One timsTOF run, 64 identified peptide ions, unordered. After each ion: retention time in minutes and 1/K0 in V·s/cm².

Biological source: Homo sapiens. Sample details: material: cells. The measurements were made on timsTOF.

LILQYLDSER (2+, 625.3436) RT 58.3 min; 1/K0 = 0.971
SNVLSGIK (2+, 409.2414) RT 26.0 min; 1/K0 = 0.770
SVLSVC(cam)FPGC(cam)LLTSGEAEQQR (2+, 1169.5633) RT 77.9 min; 1/K0 = 1.259
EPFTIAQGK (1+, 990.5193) RT 29.0 min; 1/K0 = 1.190
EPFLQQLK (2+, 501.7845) RT 43.6 min; 1/K0 = 0.830
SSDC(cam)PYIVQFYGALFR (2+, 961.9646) RT 87.3 min; 1/K0 = 1.155
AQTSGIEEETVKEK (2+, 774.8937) RT 11.9 min; 1/K0 = 1.079
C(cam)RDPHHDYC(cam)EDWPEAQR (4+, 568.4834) RT 18.7 min; 1/K0 = 0.844
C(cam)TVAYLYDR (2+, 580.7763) RT 35.5 min; 1/K0 = 0.927
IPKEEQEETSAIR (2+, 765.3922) RT 13.9 min; 1/K0 = 1.013
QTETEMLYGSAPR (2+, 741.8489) RT 33.7 min; 1/K0 = 1.005
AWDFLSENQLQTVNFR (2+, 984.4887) RT 78.8 min; 1/K0 = 1.179
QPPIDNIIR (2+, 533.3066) RT 42.5 min; 1/K0 = 0.892
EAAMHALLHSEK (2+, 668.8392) RT 17.4 min; 1/K0 = 1.025
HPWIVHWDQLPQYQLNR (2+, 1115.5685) RT 62.1 min; 1/K0 = 1.266
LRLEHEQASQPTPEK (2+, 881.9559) RT 10.6 min; 1/K0 = 1.114
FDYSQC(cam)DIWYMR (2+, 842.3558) RT 66.1 min; 1/K0 = 1.084
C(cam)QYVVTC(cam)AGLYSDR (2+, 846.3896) RT 42.4 min; 1/K0 = 1.093
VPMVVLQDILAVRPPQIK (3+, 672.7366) RT 83.9 min; 1/K0 = 0.940
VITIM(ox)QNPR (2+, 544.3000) RT 20.4 min; 1/K0 = 0.892
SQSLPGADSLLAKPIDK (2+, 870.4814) RT 46.9 min; 1/K0 = 1.127
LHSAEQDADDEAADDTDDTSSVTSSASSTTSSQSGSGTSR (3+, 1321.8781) RT 20.0 min; 1/K0 = 1.162
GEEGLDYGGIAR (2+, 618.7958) RT 33.5 min; 1/K0 = 0.907
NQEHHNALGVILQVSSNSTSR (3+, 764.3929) RT 43.4 min; 1/K0 = 1.038
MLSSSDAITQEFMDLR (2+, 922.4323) RT 76.4 min; 1/K0 = 1.124
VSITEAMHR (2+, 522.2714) RT 22.2 min; 1/K0 = 0.873
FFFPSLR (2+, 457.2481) RT 69.4 min; 1/K0 = 0.794
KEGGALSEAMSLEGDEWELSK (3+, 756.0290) RT 62.6 min; 1/K0 = 0.930
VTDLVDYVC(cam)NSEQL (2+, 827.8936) RT 71.5 min; 1/K0 = 1.110
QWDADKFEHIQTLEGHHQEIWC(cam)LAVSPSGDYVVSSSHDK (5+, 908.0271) RT 62.1 min; 1/K0 = 1.131
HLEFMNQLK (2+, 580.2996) RT 37.4 min; 1/K0 = 0.923
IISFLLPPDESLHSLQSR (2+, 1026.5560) RT 74.3 min; 1/K0 = 1.270
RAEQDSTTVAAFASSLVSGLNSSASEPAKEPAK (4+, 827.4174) RT 71.2 min; 1/K0 = 1.077
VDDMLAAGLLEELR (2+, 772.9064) RT 84.2 min; 1/K0 = 1.069
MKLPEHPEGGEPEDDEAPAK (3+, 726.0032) RT 20.7 min; 1/K0 = 0.895
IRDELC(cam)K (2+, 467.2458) RT 8.7 min; 1/K0 = 0.830
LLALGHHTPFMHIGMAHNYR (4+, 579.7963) RT 40.6 min; 1/K0 = 0.887
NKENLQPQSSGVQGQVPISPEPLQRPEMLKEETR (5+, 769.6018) RT 44.8 min; 1/K0 = 1.003
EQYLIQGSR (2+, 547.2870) RT 23.7 min; 1/K0 = 0.890
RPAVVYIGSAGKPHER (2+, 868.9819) RT 12.9 min; 1/K0 = 1.118
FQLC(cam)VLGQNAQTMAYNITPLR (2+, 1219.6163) RT 81.4 min; 1/K0 = 1.326
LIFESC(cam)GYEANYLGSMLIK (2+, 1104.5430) RT 83.2 min; 1/K0 = 1.246
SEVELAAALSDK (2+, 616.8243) RT 44.9 min; 1/K0 = 0.957
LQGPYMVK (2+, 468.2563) RT 28.6 min; 1/K0 = 0.825
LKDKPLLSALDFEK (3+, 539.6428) RT 51.5 min; 1/K0 = 0.852
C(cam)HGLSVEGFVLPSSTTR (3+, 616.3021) RT 56.2 min; 1/K0 = 0.845
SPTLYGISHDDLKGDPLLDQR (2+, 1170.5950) RT 53.3 min; 1/K0 = 1.287
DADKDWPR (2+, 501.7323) RT 13.7 min; 1/K0 = 0.836
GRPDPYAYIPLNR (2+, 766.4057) RT 47.6 min; 1/K0 = 1.046
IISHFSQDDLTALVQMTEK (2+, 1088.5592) RT 73.1 min; 1/K0 = 1.247
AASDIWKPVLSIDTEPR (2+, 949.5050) RT 64.2 min; 1/K0 = 1.172
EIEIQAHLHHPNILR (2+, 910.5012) RT 34.2 min; 1/K0 = 1.176
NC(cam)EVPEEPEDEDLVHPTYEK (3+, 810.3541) RT 38.6 min; 1/K0 = 1.037
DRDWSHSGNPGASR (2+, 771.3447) RT 8.1 min; 1/K0 = 0.985
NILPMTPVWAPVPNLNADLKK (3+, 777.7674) RT 80.6 min; 1/K0 = 0.935
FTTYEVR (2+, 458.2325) RT 23.6 min; 1/K0 = 0.822
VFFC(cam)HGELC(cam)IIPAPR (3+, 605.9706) RT 64.7 min; 1/K0 = 0.922
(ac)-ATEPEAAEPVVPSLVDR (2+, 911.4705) RT 66.3 min; 1/K0 = 1.147
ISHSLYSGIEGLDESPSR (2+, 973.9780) RT 44.4 min; 1/K0 = 1.161
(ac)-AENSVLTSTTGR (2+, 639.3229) RT 35.8 min; 1/K0 = 0.970
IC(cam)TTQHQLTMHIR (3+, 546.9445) RT 21.8 min; 1/K0 = 0.835
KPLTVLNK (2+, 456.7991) RT 14.6 min; 1/K0 = 0.811
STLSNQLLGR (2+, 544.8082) RT 36.1 min; 1/K0 = 0.882
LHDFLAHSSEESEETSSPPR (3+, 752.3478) RT 24.7 min; 1/K0 = 1.009